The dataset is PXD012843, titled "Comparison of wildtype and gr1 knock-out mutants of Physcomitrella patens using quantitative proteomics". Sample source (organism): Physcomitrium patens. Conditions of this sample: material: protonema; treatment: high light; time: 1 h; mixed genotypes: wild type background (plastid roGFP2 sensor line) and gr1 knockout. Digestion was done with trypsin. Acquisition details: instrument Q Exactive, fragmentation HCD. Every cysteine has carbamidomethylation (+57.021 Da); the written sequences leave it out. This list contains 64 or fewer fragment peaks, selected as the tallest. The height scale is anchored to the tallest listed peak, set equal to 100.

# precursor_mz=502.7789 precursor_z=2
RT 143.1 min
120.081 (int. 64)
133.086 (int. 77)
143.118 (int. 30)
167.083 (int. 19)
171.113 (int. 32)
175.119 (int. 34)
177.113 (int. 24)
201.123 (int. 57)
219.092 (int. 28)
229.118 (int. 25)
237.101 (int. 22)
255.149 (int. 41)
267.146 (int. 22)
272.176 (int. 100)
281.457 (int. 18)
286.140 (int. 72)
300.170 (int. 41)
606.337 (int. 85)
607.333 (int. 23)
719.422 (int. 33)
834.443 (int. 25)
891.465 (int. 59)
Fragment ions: 606.337 = y(5)+, 286.140 = b(3)+, 120.081 = immonium F, 891.465 = y(8)+, 201.123 = internal DI-CO, 175.119 = y(1)+, 719.422 = y(6)+, 171.113 = b(2)+, 143.118 = a(2)+, 834.443 = y(7)+, 229.118 = internal DI
Candidate sequences:
* LGDIGNLFR, probability 99%
Modified residues: none
Calculated mass: 1003.5451 Da
Explained intensity: 55%
Bonds covered: 5 of 8
Source protein: Mitochondrial Rho GTPase (LOC112293516, A9TB50)
Species: Physcomitrium patens
Neutral mass: 1003.543 Da